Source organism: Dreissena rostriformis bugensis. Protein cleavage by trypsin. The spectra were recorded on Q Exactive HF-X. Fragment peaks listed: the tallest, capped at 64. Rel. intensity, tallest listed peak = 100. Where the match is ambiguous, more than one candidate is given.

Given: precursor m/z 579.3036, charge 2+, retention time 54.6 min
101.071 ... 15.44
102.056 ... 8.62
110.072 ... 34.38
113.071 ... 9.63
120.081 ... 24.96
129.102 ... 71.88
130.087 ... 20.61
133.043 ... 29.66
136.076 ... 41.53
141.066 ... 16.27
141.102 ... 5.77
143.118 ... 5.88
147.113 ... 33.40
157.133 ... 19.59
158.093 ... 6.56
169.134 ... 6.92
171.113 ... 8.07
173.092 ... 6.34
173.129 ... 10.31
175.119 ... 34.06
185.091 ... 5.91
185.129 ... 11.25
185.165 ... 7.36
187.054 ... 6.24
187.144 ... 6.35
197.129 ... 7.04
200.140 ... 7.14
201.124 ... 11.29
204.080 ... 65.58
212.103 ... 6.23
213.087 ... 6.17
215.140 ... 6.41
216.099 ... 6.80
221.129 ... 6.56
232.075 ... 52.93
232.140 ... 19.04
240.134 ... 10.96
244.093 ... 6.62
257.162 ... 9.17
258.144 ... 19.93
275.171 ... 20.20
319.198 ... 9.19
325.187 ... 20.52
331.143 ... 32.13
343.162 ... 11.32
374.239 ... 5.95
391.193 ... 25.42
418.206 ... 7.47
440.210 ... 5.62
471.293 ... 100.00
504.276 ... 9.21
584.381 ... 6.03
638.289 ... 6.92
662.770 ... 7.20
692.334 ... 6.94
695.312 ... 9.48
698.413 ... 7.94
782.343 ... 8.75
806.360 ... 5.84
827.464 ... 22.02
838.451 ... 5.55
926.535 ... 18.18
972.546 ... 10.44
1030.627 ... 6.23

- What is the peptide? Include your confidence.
  C(cam)AVENIPVQK (confidence 99%)

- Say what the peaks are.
  101.071 [imm. Q] | 102.056 [imm. E] | 129.102 [y1-H2O] | 130.087 [y1-NH3] | 133.043 [a1] | 143.118 [internal AV-CO] | 147.113 [y1] | 169.134 [internal PV-CO] | 171.113 [internal AV] | 197.129 [internal PV] | 204.080 [a2] | 216.099 [internal EN-CO] | 232.075 [b2] | 244.093 [internal EN] | 257.162 [y2-H2O] | 258.144 [y2-NH3] | 275.171 [y2] | 325.187 [internal NIP] | 331.143 [b3] | 343.162 [internal VEN] | 374.239 [y3] | 471.293 [y4] | 584.381 [y5] | 698.413 [y6] | 827.464 [y7] | 926.535 [y8]

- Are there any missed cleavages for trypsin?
  Zero missed sites.

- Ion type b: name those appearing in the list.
  b2 and b3.

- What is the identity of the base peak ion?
  m/z 471.293, ion y4, the last 4 residues (PVQK), charge 1+.